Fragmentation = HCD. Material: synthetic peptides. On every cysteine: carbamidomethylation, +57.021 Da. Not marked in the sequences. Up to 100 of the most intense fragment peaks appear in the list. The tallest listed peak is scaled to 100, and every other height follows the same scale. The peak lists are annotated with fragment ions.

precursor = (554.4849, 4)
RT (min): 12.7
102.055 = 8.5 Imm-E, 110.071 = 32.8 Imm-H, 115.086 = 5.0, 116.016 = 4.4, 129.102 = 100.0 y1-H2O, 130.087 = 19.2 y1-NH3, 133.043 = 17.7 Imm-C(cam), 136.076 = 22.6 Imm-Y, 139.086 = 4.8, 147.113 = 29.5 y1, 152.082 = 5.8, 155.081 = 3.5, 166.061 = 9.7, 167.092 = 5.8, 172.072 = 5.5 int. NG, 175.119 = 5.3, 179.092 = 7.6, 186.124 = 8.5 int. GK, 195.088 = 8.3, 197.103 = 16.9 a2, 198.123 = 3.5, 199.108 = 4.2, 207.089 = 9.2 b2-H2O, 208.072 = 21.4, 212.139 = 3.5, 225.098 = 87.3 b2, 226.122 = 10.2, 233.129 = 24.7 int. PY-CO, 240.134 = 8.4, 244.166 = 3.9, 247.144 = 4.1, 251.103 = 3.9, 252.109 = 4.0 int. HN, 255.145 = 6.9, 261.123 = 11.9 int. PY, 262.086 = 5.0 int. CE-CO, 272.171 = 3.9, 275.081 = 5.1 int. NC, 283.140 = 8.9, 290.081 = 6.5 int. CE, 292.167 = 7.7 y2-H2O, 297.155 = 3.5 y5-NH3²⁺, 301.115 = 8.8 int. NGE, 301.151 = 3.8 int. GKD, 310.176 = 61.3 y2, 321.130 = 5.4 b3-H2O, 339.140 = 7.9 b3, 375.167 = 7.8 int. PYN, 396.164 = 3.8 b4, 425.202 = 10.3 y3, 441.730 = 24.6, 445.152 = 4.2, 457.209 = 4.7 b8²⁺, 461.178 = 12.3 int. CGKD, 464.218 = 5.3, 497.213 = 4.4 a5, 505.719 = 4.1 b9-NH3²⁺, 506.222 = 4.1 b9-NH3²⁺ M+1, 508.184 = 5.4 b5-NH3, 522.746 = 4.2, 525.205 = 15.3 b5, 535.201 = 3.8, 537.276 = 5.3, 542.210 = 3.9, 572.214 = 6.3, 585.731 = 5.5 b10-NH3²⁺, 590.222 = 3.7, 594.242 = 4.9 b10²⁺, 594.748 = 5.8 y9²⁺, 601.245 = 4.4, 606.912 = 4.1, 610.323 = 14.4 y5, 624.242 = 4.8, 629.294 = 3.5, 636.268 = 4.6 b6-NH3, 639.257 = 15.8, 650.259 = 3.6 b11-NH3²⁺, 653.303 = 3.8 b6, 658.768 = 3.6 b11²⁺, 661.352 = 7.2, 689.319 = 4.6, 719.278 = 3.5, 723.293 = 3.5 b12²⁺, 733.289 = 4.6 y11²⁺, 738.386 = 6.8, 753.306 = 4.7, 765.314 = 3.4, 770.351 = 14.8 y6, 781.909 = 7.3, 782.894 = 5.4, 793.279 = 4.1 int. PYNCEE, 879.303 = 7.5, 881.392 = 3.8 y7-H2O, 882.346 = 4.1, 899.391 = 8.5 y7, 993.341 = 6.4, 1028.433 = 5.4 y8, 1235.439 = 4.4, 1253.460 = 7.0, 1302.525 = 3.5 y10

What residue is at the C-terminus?
Lysine, i.e. K.

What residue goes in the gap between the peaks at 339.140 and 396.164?
Peak-to-peak difference 57.024; matches glycine (G), residue mass 57.021.

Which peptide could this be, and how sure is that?
SHNGEKPYNCEECGKDYK
Match confidence: confident

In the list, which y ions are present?
y1, y2, y3, y5, y6, y7, y8, y9, y10 and y11.

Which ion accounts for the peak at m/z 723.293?
The peak at m/z 723.293 is the ion b12²⁺, which here means the first 12 residues (SHNGEKPYNCEE), charge 2+.

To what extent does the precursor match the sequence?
-0.1 ppm, based on a calculated m/z of 554.4849.